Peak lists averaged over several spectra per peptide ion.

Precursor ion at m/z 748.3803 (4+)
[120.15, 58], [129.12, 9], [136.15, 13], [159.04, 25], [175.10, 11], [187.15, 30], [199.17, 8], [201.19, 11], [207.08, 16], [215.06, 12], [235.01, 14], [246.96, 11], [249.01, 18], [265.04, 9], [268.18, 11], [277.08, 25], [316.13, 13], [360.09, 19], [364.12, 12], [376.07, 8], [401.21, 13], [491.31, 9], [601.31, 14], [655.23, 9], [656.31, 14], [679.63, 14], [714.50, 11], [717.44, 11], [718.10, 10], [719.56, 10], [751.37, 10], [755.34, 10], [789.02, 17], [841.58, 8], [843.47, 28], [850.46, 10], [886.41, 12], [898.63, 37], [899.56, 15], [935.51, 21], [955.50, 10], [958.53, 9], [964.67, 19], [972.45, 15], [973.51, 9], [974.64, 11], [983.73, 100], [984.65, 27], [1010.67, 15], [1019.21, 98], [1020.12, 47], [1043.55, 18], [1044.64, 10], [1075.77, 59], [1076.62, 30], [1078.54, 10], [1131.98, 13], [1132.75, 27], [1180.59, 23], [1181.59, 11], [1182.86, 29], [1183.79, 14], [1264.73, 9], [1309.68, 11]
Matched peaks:
imm(F) 120.15
imm(Y) 136.15
a2 159.04
y1 175.10
b2 187.15
y3^2 201.19
b3-18 316.13
y3 401.21
y5 601.31
y6 714.50
y12^2 719.56
y14^2 or b15^2 841.58
y7 843.47
y15^2 898.63
b8-18 or y24^3 935.51
y16^2 or y8-17 955.50
y8 972.45
y8 13C 973.51
b17^2 974.64
y17^2 983.73
y18^2 1019.21
y9 1043.55
y9 13C 1044.64
y19^2 1075.77
y20^2 1132.75
y10 1180.59
y10 13C 1181.59
y22^2 1264.73
y11 or b12 1309.68
ID: VSFEYTLLAGIN[Deamidated]DEKEHAEELAELLR (confidence 99%)
Modifications: deamidation on N12; Molecular formula: C133H208N32O46; Monoisotopic mass: 2989.4920 Da

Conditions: This sample is of Zea mays origin. These are HCD spectra. Fragment m/z values are accurate only to about 0.5.